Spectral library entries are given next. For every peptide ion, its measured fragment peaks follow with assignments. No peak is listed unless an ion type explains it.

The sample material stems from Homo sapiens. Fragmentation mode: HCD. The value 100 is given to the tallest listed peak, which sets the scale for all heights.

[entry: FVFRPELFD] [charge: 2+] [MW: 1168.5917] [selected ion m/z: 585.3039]
│ mass │ relative abundance │ assignment │
│ 1022.533 │ 4 │ y8+ │
│ 923.463 │ 40 │ y7+ │
│ 905.455 │ 2 │ y7-H2O+ │
│ 889.494 │ 39 │ b7+ │
│ 861.497 │ 12 │ a7+ │
│ 776.409 │ 50 │ b6+ │
│ 748.411 │ 7 │ a6+ │
│ 620.291 │ 5 │ y5+ │
│ 550.315 │ 8 │ b4+ │
│ 530.272 │ 5 │ int(FRPE) │
│ 487.253 │ 1 │ int(PELF) │
│ 388.706 │ 1 │ b6++ │
│ 340.187 │ 5 │ int(PEL) │
│ 304.177 │ 4 │ int(FR) │
│ 281.113 │ 15 │ y2+ │
│ 247.144 │ 9 │ b2+ │
│ 227.103 │ 5 │ int(PE) │
│ 219.150 │ 32 │ a2+ │
│ 134.045 │ 5 │ y1+ │
│ 120.081 │ 100 │ Imm-F │
P(correct): 0.99